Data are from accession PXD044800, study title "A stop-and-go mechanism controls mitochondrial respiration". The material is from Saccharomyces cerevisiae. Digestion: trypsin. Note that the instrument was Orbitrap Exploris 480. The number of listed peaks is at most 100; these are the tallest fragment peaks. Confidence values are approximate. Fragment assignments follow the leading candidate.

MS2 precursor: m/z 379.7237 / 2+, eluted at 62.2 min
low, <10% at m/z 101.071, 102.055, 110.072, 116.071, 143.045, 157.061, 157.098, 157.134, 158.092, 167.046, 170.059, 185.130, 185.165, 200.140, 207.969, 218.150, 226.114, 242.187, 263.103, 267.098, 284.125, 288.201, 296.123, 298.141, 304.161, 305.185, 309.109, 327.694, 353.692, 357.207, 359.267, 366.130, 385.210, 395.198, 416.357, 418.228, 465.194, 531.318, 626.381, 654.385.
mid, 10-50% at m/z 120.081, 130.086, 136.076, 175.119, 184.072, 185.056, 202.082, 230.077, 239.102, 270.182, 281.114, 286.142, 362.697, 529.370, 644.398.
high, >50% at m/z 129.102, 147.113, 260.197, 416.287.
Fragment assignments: 147.113 y1+ +K, 260.197 y2+ +L, 359.267 y3+ +V, 416.287 y4+ +G, 529.370 y5+ +L, 644.398 y6+ +D, 230.077 b2+ +ND, 129.102 y1-H2O+, 130.086 y1-NH3+, 242.187 y2-H2O+, 626.381 y6-H2O+, 202.082 a2+, 157.098 int(GV), 270.182 int(LGV), 286.142 int(DLG), 385.210 int(DLGV)
Suggested sequence: NDLGVLK
Confidence: firm, 99%
Lower-ranked matches: nothing close
Modified residues: none | Molecular formula: C33H59N9O11 | Theoretical neutral mass: 757.4334 Da | Precursor mass error: -0.7 ppm | Explained intensity: 58% | Backbone bonds with an ion: 6 of 6 | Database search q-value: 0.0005 | Protein match: Protein ISD11 (ISD11, Q6Q560) | Organism: Saccharomyces cerevisiae | Observed mass: 757.433 Da